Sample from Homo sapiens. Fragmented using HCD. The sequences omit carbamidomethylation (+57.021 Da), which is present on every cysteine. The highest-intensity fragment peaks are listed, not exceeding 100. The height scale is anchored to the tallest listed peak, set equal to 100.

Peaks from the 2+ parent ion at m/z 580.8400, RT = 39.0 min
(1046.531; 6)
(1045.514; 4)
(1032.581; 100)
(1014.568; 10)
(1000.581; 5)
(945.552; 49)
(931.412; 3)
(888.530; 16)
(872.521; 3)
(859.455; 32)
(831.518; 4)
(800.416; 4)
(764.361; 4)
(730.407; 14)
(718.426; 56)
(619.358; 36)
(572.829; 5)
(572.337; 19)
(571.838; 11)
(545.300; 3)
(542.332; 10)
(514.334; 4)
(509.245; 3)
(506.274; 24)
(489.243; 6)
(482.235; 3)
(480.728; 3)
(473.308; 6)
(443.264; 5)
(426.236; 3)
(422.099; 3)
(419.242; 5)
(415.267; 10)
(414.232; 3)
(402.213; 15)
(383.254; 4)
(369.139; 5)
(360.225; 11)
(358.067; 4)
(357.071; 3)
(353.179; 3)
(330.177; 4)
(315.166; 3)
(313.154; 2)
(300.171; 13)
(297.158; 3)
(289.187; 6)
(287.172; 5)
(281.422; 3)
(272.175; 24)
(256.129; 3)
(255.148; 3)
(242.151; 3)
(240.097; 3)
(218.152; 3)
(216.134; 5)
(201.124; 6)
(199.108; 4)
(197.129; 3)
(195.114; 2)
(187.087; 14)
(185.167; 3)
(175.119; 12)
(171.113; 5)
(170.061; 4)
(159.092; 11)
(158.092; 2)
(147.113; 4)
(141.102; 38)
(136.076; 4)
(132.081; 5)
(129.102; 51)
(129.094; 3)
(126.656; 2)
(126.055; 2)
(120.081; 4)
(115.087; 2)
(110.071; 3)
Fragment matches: y(10) 1032.581; y(6) 718.426; y(9) 945.552; y(5) 619.358; y(4) 506.274; precursor-NH3^2 572.337; y(8) 888.530; y(3)-NH3 402.213; y(1) 175.119; precursor-H2O^2 571.838; b(6) 542.332; a(5) 415.267; y(10)-H2O 1014.568; internal-IS 201.124; y(4)-NH3 489.243; b(5) 443.264; internal-GI 171.113; y(3) 419.242; b(2) 216.134; y(7) 831.518; b(2)-NH3 199.108; imm F 120.081; a(6) 514.334; b(4) 330.177; b(3)-NH3 256.129; internal-SGGI 315.166; b(3)-H2O 255.148; b(5)-NH3 426.236; b(4)-NH3 313.154; y(1)-NH3 158.092
Rank 1: KSGGIVISPFR (confidence 90%)
Modifications: none
Theoretical neutral mass: 1159.6713 Da
Backbone bonds with an ion: 9 of 10
From protein: Coiled-coil domain-containing protein 6 (CCDC6, Q16204)
Location: 45-55
Measured neutral mass: 1159.665 Da
Stretches of unproven order: P9-F10